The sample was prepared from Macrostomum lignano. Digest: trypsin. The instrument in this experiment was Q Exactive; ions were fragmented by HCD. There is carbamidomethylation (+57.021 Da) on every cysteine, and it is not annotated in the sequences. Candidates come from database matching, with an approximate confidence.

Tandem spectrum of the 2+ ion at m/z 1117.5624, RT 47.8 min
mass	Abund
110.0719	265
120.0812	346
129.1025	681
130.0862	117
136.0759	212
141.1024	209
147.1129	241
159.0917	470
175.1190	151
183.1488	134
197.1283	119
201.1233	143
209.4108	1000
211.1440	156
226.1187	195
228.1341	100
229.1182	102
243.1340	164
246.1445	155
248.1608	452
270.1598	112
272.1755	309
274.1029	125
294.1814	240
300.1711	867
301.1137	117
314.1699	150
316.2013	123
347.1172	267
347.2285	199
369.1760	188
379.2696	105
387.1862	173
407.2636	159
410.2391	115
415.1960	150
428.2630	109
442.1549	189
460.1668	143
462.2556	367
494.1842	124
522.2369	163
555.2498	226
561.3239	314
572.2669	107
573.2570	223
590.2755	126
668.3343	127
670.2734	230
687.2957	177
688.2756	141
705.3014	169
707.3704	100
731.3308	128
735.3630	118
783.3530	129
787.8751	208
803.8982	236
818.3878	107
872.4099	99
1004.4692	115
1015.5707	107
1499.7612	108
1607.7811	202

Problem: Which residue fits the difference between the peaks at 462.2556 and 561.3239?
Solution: Subtraction gives 99.0683, which matches the residue mass of valine (V) (99.0684).

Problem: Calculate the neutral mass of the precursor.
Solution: A neutral mass of 2233.110 Da follows from (m/z − 1.00728) × 2.

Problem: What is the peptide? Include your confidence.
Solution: KIWCFGPDTNGANLVVDVTK (confidence 0.99)

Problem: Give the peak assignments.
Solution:
  147.11 y(1)+
  248.16 y(2)+
  347.23 y(3)+
  462.26 y(4)+
  561.32 y(5)+
  1015.57 y(10)+
  1499.76 y(15)+
  428.26 b(3)+
  735.36 b(5)+
  1004.47 b(8)+
  731.33 b(13)++
  787.88 b(14)++
  129.10 y(1)-H2O+
  130.09 y(1)-NH3+
  872.41 b(7)-NH3+
  707.37 a(5)+
  314.17 internal-VVD
  494.18 internal-WCF
  120.08 F immonium
  159.09 W immonium

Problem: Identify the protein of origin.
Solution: Tr-type G domain-containing protein (A0A1I8GCB3), residues 639 to 658; it is shared, with other genes numbering 3.

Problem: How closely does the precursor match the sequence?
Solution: Compared with the calculated m/z (1117.5673), the error amounts to -4.4 ppm.

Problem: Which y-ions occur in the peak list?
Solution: y1, y2, y3, y4, y5, y10 and y15.

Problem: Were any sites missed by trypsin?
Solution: Total missed: 1 (after K1).